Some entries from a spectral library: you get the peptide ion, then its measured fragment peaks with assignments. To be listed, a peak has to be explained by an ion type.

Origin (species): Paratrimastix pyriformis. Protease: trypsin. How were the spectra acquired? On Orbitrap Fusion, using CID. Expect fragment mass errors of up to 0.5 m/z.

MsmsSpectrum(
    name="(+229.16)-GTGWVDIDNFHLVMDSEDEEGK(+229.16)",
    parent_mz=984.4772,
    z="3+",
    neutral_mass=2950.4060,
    mz=[433.2,562.3,691.6,730.5,736.8,793.1,806.5,807.4,809.6,842.6,845.4,883.2,908.0,917.5,935.5,936.6,939.9,965.8,1022.5,1073.7,1137.6,1138.5,1187.7,1188.7,1260.4,1268.7,1269.7,1334.8,1367.7,1368.7,1480.8],
    int=[0.13,0.10,0.32,0.08,1.00,0.58,0.14,0.08,0.11,0.66,0.31,0.08,0.14,0.08,0.12,0.09,0.08,0.48,0.26,0.21,0.33,0.21,0.13,0.12,0.13,0.43,0.40,0.20,0.36,0.28,0.13],
    assignment=["y2","y3","y4","b5","b11++","b12++","y5","y5 isotope","y12++","b13++","b6","y13++","b14++","y6-H2O","y6","y6 isotope","y14++","b15++","y7","b8 or b17++","y8","y8 isotope","b9","b9 isotope","b20++","y9","y9 isotope","b10","y10","y10 isotope","y11"]
)
How sure: secure, 99%

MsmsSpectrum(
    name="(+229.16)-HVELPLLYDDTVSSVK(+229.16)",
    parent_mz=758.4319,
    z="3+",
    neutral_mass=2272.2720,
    mz=[376.3,377.1,459.8,475.4,516.4,562.3,597.9,631.3,649.4,650.4,655.4,678.5,708.3,712.9,748.5,749.5,763.5,804.0,813.0,847.5,856.5,891.1,900.0,918.6,940.6,949.6,1031.7,1079.6],
    int=[0.49,0.04,0.10,0.31,0.12,0.29,0.09,0.08,0.81,0.10,0.10,0.04,0.18,0.13,0.13,0.05,0.08,0.90,0.40,0.18,0.37,0.32,0.13,0.07,1.00,0.30,0.10,0.04],
    assignment=["y1","y1 isotope","b6++","y2","b7++","y3","b8++","y4-H2O","y4","y4 isotope","b9++","y10++","b4","b10++","y5","y5 isotope","b11++","b12-H2O++","b12++","b13-H2O++","b13++","b14-H2O++","b14++","b6","b15-H2O++","b15++","b7","y8"]
)
How sure: secure, 99%